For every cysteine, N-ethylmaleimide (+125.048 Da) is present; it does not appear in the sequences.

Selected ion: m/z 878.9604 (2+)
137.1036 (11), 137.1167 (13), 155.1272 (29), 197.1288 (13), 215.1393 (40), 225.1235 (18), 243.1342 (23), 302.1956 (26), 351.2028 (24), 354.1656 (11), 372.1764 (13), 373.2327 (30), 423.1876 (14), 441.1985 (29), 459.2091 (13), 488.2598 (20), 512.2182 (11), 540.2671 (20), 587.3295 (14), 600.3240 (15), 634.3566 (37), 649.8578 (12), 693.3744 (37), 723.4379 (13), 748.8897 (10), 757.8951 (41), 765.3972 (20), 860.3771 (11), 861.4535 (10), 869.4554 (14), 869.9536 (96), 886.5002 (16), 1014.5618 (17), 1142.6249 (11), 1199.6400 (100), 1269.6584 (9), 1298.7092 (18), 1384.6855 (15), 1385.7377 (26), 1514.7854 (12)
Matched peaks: [(155.1272, "y1"), (302.1956, "y2"), (373.2327, "y3"), (488.2598, "y4"), (587.3295, "y5"), (723.4379, "y6"), (886.5002, "y7"), (1014.5618, "y8"), (1142.6249, "y9"), (1199.6400, "y10"), (600.3240, "y10^2+"), (1298.7092, "y11"), (649.8578, "y11^2+"), (1385.7377, "y12"), (693.3744, "y12^2+"), (1514.7854, "y13"), (757.8951, "y13^2+"), (243.1342, "b2"), (372.1764, "b3"), (459.2091, "b4"), (1269.6584, "b11"), (1384.6855, "b12"), (137.1167, "y1-18"), (748.8897, "y13-18^2+"), (225.1235, "b2-18"), (354.1656, "b3-18"), (441.1985, "b4-18"), (540.2671, "b5-18"), (215.1393, "a2"), (869.9536, "precursor-18^2+")]
Rank 1: EIESVGQQYK(+8)VDAFK(+8)
Confidence in the match: 0.99
Could also be: none close
Modifications: a heavy SILAC label on K10 and a heavy SILAC label on K15
Elemental formula: C66[13C]12H121N15[15N]4O26
Calculated mass: 1755.9014 Da
Precursor error: +2.7 ppm
Matched intensity: 82%
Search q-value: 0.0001
Source protein: Aspartate--tRNA ligase, cytoplasmic (AspRS, Q9XYM1)
Protein positions: 354-368
Organism: Drosophila melanogaster
Measured neutral mass: 1755.906 Da
Order not shown by the fragments: E1-I2

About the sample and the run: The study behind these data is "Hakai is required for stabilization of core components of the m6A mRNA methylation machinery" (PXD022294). Sampled organism(s): Drosophila melanogaster. Proteolysis: trypsin. These are HCD spectra acquired on Q Exactive Plus.